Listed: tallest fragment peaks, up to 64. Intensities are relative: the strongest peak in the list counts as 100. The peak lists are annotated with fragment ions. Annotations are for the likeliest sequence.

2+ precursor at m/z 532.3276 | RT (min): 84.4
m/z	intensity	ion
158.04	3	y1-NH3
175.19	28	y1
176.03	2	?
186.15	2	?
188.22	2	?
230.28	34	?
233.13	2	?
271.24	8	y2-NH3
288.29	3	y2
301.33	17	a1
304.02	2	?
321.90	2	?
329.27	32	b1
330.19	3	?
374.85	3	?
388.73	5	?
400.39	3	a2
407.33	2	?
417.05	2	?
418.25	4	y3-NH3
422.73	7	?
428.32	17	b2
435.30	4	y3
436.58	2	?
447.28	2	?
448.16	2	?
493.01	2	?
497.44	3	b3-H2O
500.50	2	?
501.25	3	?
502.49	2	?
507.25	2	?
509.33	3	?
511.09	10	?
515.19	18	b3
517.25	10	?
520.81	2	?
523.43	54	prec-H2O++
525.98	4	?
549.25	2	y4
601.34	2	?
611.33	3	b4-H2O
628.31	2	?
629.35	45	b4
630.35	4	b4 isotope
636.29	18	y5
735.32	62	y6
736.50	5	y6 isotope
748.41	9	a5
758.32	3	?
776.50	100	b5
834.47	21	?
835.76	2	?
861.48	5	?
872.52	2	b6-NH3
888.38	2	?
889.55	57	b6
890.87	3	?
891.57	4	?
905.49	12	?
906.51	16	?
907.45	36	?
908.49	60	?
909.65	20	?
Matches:
  [TMT6plex]-VVSNFIR (high)
Modifications: a TMT 6/10/11-plex tag on the N-terminus; Elemental formula: C46[13C]4H83N12[15N]O12; Error: +1.7 ppm; Backbone bonds with an ion: 6 of 6; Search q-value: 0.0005; Neutral mass: 1062.641 Da; Residues whose order the peaks leave open: none

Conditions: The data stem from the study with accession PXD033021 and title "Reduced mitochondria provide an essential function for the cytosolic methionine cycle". Origin (species): Paratrimastix pyriformis. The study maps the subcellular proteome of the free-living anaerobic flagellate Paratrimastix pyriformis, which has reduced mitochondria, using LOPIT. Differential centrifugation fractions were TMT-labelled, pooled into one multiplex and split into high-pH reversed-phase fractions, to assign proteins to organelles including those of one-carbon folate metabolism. Conditions of this sample: material: cells; tmt channels: differential centrifugation subcellular fractions (LOPIT). The enzyme used for digestion was trypsin. Which instrument and fragmentation? Orbitrap Fusion and CID. Fragment tolerance: 0.5 m/z.